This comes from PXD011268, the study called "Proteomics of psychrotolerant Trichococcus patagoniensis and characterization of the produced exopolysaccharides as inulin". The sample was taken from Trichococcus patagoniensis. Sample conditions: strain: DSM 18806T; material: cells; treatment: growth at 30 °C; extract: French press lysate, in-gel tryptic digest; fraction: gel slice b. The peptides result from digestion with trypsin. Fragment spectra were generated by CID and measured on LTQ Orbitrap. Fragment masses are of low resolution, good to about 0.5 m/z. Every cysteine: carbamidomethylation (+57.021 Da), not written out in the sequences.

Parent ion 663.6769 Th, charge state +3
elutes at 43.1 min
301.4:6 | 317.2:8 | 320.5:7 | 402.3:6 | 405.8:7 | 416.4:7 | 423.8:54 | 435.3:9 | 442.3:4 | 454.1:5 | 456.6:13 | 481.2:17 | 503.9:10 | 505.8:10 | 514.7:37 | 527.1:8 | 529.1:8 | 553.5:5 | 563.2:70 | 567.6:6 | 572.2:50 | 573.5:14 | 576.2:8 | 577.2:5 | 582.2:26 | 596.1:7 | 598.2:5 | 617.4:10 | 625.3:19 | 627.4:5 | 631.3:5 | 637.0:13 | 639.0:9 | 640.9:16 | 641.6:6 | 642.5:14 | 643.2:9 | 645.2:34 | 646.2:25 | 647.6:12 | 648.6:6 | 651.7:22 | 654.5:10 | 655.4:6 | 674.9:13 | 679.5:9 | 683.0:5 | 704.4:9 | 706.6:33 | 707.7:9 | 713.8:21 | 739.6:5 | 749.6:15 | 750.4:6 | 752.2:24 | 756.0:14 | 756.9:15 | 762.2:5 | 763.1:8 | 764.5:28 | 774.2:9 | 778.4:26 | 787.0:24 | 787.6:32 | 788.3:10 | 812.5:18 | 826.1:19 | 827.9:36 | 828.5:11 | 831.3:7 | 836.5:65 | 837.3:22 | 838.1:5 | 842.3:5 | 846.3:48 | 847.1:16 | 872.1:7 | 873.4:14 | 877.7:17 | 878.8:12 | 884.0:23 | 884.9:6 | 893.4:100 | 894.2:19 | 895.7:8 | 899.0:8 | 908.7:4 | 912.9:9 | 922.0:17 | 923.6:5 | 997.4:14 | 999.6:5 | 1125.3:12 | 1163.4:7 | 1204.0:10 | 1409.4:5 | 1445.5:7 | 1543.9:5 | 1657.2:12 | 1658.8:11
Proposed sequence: KGLGIGGGGESDDPWFVIGK (confidence 99%)
Modifications: none; Chemical formula: C90H137N23O28; Calculated mass: 1988.0003 Da; Matched intensity: 45%; Backbone bonds with an ion: 8 of 19; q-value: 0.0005; From protein: tRNA-specific 2-thiouridylase MnmA (mnmA, A0A2T5IR89); Position in protein: 245-264; Measured neutral mass: 1988.009 Da; Stretches of unproven order: K1-G8, G9-E10, S11-D12, P14-W15, G19-K20
Fragment assignments: {"893.4": "b18++", "563.2": "y5", "836.5": "b17++", "423.8": "y7++", "572.2": "b13++", "846.3": "y7", "514.7": "b12++", "827.9": "b17-H2O++", "787.6": "b16++", "582.2": "y10++", "778.4": "b16-H2O++", "713.8": "b15++", "826.1": "b10", "481.2": "y8++", "922.0": "b19++ or y19-H2O++", "847.1": "y7 13C", "1125.3": "b13-H2O", "505.8": "b12-H2O++", "912.9": "b19-H2O++", "317.2": "y3", "1163.4": "y10", "1445.5": "y14-H2O", "320.5": "b8++", "1409.4": "b15-NH3"}